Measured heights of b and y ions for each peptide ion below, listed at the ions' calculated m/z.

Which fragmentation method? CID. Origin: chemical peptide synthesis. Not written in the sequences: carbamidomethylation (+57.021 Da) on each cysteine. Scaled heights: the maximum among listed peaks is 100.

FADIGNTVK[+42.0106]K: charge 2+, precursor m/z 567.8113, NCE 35
- 219.113(13) [b2]
- 317.218(9) [y2]
- 334.140(37) [b3]
- 344.703(1) [y6 2+]
- 401.245(1) [y7 2+]
- 416.287(5) [y3]
- 447.224(18) [b4]
- 458.759(8) [y8 2+]
- 494.277(3) [y9 2+]
- 504.245(8) [b5]
- 517.334(10) [y4]
- 618.288(3) [b6]
- 631.377(15) [y5]
- 688.399(100) [y6]
- 719.336(2) [b7]
- 801.483(26) [y7]
- 818.404(4) [b8]
- 916.510(50) [y8]
- 987.547(4) [y9]
- 988.510(19) [b9]

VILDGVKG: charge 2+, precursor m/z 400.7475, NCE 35
- 204.134(2) [y2]
- 213.160(34) [b2]
- 294.671(1) [y6 2+]
- 326.244(4) [b3]
- 360.224(4) [y4]
- 363.231(5) [b7 2+]
- 441.271(3) [b4]
- 475.251(11) [y5]
- 588.335(100) [y6]
- 597.361(4) [b6]
- 701.419(3) [y7]

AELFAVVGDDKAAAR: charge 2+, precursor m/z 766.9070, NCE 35
- 314.171(7) [b3]
- 317.193(2) [y3]
- 388.230(4) [y4]
- 402.204(1) [y8 2+]
- 451.738(4) [y9 2+]
- 461.239(4) [b4]
- 501.272(5) [y10 2+]
- 516.325(21) [y5]
- 532.277(11) [b5]
- 536.791(11) [y11 2+]
- 610.325(23) [y12 2+]
- 631.345(41) [b6]
- 666.867(31) [y13 2+]
- 730.413(11) [b7]
- 731.388(5) [y14 2+]
- 746.379(12) [y7]
- 787.435(2) [b8]
- 803.401(100) [y8]
- 902.462(97) [b9]
- 1001.537(43) [y10]
- 1017.489(3) [b10]
- 1072.575(27) [y11]
- 1216.621(2) [b12]
- 1219.643(6) [y12]
- 1287.658(2) [b13]
- 1358.695(2) [b14]

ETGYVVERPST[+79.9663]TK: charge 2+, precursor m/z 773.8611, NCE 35
- 231.098(2) [b2]
- 288.119(4) [b3]
- 385.184(7) [y6 2+]
- 429.174(3) [y3]
- 449.705(2) [y7 2+]
- 451.182(9) [b4]
- 467.735(2) [b8 2+]
- 499.239(5) [y8 2+]
- 516.207(5) [y4]
- 548.774(5) [y9 2+]
- 550.251(7) [b5]
- 559.777(10) [b10 2+]
- 613.259(59) [y5]
- 630.305(7) [y10 2+]
- 649.319(10) [b6]
- 650.284(7) [b11 2+]
- 658.816(48) [y11 2+]
- 700.808(11) [b12 2+]
- 709.340(100) [y12 2+]
- 778.362(3) [b7]
- 898.403(19) [y7]
- 934.463(52) [b8]
- 997.471(37) [y8]
- 1031.516(4) [b9]
- 1096.540(16) [y9]
- 1118.548(4) [b10]
- 1259.603(1) [y10]
- 1400.609(6) [b12]

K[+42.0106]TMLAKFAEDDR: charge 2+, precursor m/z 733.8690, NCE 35
- 272.160(10) [b2]
- 290.146(62) [y2]
- 403.201(27) [b3]
- 405.173(11) [y3]
- 440.712(1) [y7 2+]
- 476.230(2) [y8 2+]
- 516.285(14) [b4]
- 532.772(3) [y9 2+]
- 534.215(18) [y4]
- 587.322(14) [b5]
- 589.300(1) [b10 2+]
- 598.292(21) [y10 2+]
- 605.253(34) [y5]
- 646.813(2) [b11 2+]
- 648.816(6) [y11 2+]
- 715.417(18) [b6]
- 752.321(71) [y6]
- 862.486(19) [b7]
- 880.416(60) [y7]
- 933.523(20) [b8]
- 951.453(72) [y8]
- 1062.565(14) [b9]
- 1064.537(31) [y9]
- 1177.592(100) [b10]
- 1195.578(27) [y10]
- 1292.619(25) [b11]
- 1296.625(4) [y11]

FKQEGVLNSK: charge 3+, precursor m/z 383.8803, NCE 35
- 231.140(17) [y4 2+]
- 234.145(3) [y2]
- 267.140(4) [b4 2+]
- 276.171(4) [b2]
- 280.674(6) [y5 2+]
- 295.650(14) [b5 2+]
- 309.184(2) [y6 2+]
- 345.184(14) [b6 2+]
- 348.188(23) [y3]
- 401.727(3) [b7 2+]
- 404.229(3) [b3]
- 437.735(3) [y8 2+]
- 461.272(100) [y4]
- 501.783(14) [y9 2+]
- 502.264(9) [b9 2+]
- 533.272(5) [b4]
- 560.340(16) [y5]
- 590.293(10) [b5]
- 617.362(6) [y6]
- 689.362(9) [b6]

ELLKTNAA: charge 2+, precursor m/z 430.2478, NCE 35
- 161.092(10) [y2]
- 242.660(8) [b4 2+]
- 243.134(23) [b2]
- 275.135(3) [y3]
- 309.184(8) [y6 2+]
- 350.205(8) [b6 2+]
- 356.218(4) [b3]
- 376.183(100) [y4]
- 385.724(54) [b7 2+]
- 504.278(36) [y5]
- 585.361(2) [b5]
- 617.362(24) [y6]
- 699.404(5) [b6]
- 730.446(3) [y7]
- 770.441(6) [b7]

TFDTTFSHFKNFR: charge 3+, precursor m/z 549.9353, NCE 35
- 249.123(6) [b2]
- 364.150(2) [b3]
- 436.230(1) [y3]
- 465.198(1) [b4]
- 468.246(1) [y7 2+]
- 541.780(6) [y8 2+]
- 592.304(5) [y9 2+]
- 642.828(13) [y10 2+]
- 700.341(100) [y11 2+]
- 773.875(5) [y12 2+]

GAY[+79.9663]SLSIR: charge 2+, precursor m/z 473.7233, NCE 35
- 175.119(23) [y1]
- 244.663(1) [y4 2+]
- 288.203(31) [y2]
- 372.096(49) [b3]
- 375.235(100) [y3]
- 409.694(16) [y6 2+]
- 445.213(23) [y7 2+]
- 459.128(18) [b4]
- 488.319(26) [y4]
- 572.212(15) [b5]
- 575.351(58) [y5]
- 659.244(11) [b6]
- 772.328(14) [b7]
- 818.381(89) [y6]

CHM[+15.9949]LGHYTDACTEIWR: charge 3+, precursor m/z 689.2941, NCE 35
- 298.097(36) [b2]
- 302.166(14) [y4 2+]
- 361.198(29) [y2]
- 376.652(29) [b6 2+]
- 432.705(29) [y6 2+]
- 445.132(36) [b3]
- 458.184(36) [b7 2+]
- 468.224(14) [y7 2+]
- 474.282(50) [y3]
- 508.707(36) [b8 2+]
- 525.737(36) [y8 2+]
- 558.216(64) [b4]
- 566.221(100) [b9 2+]
- 576.261(100) [y9 2+]
- 601.740(50) [b10 2+]
- 603.325(79) [y4]
- 615.238(64) [b5]
- 657.793(100) [y10 2+]
- 681.755(36) [b11 2+]
- 704.373(71) [y5]
- 726.322(29) [y11 2+]
- 732.279(43) [b12 2+]
- 752.297(36) [b6]
- 754.833(21) [y12 2+]
- 796.800(57) [b13 2+]
- 811.375(43) [y13 2+]
- 853.342(43) [b14 2+]
- 864.403(79) [y6]
- 884.893(64) [y14 2+]
- 915.360(14) [b7]
- 935.440(86) [y7]
- 946.382(29) [b15 2+]
- 1016.408(7) [b8]
- 1050.467(71) [y8]
- 1131.435(29) [b9]
- 1151.515(79) [y9]
- 1202.472(21) [b10]
- 1314.578(21) [y10]

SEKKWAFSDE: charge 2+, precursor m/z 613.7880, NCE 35
- 217.082(9) [b2]
- 263.087(12) [y2]
- 345.177(4) [b3]
- 350.119(16) [y3]
- 365.698(4) [b6 2+]
- 439.232(12) [b7 2+]
- 441.703(7) [y7 2+]
- 473.272(14) [b4]
- 482.748(19) [b8 2+]
- 497.188(37) [y4]
- 505.751(72) [y8 2+]
- 540.261(100) [b9 2+]
- 568.225(25) [y5]
- 570.272(14) [y9 2+]
- 659.351(16) [b5]
- 730.388(26) [b6]
- 754.304(12) [y6]
- 877.457(26) [b7]
- 882.399(26) [y7]
- 964.489(11) [b8]
- 1010.494(19) [y8]
- 1079.516(4) [b9]

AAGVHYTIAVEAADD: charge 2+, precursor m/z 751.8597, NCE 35
- 249.072(4) [y2]
- 299.171(1) [b4]
- 320.109(4) [y3]
- 391.146(7) [y4]
- 442.735(7) [b9 2+]
- 492.269(10) [b10 2+]
- 520.189(24) [y5]
- 556.790(16) [b11 2+]
- 592.309(42) [b12 2+]
- 599.294(6) [b6]
- 602.778(9) [y11 2+]
- 619.257(49) [y6]
- 627.828(30) [b13 2+]
- 652.312(25) [y12 2+]
- 680.823(10) [y13 2+]
- 685.341(100) [b14 2+]
- 690.294(15) [y7]
- 700.341(13) [b7]
- 716.341(21) [y14 2+]
- 803.378(3) [y8]
- 813.425(10) [b8]
- 884.462(13) [b9]
- 904.426(3) [y9]
- 983.531(46) [b10]
- 1067.489(1) [y10]
- 1112.573(22) [b11]
- 1183.611(13) [b12]
- 1204.548(3) [y11]
- 1254.648(7) [b13]

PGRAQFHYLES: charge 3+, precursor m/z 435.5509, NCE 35
- 191.614(2) [b4 2+]
- 235.092(6) [y2]
- 348.177(29) [y3]
- 398.187(16) [y6 2+]
- 479.238(71) [b8 2+]
- 535.780(71) [b9 2+]
- 575.786(2) [y9 2+]
- 600.301(100) [b10 2+]
- 604.296(4) [y10 2+]